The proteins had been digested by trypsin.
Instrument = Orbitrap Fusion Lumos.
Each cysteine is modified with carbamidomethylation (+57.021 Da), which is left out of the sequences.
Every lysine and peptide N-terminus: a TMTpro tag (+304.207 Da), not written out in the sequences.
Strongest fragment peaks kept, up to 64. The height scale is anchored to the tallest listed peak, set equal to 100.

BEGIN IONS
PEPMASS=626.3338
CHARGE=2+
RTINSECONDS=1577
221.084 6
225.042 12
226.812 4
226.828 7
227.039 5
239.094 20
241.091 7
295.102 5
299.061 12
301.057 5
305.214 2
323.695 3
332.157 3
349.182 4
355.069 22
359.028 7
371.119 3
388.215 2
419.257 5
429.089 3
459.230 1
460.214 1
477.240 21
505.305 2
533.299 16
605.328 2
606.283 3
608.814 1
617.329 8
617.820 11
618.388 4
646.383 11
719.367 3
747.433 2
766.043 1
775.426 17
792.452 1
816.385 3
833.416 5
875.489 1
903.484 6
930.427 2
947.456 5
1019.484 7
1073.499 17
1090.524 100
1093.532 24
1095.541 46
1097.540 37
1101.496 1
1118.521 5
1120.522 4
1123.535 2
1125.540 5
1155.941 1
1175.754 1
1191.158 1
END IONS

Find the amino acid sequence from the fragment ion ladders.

With m/z 626.3338 and charge 2+, the precursor has a neutral mass of 1250.653 Da.

y series, reading in from the C-terminus, initial value water plus a proton (19.018):
y? 349.182: +330.164 = residues not identified by this step
y? 477.240: +128.058 = Q
y? 606.283: +129.043 = E
y? 719.367: +113.084 = L/I
y? 833.416: +114.049 = N
Remaining mass between the last y ion and MH+: 418.24 = N with the terminal +304.21

Reading the b ions from the N-terminus, with a proton (1.007) as the start:
b1 419.257: +418.250 = N with the terminal +304.21
b2 533.299: +114.042 = N
b3 646.383: +113.084 = L/I
b4 775.426: +129.043 = E
b5 903.484: +128.058 = Q
From: last b ion; to: whole peptide (MH+ - H2O); difference: 330.17 = residues not identified by this step

Putting the steps together: NNLEQ(330.164 Da). This is not a full sequence. Read L as L or I.

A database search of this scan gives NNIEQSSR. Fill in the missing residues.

SSR weighs 330.165, for the gap of 330.164.
The peptide's calculated mass is 1250.654 Da.

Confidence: near certain
Explained peaks:
m/z 305.214: whole tag
m/z 332.157: y3-NH3
m/z 349.182: y3
m/z 419.257: b1
m/z 459.230: y4-H2O
m/z 460.214: y4-NH3
m/z 477.240: y4
m/z 505.305: a2
m/z 533.299: b2
m/z 606.283: y5
m/z 617.329: precursor-H2O++
m/z 617.820: precursor-NH3++
m/z 618.388: a3
m/z 646.383: b3
m/z 719.367: y6
m/z 747.433: a4
m/z 775.426: b4
m/z 816.385: y7-NH3
m/z 833.416: y7
m/z 875.489: a5
m/z 903.484: b5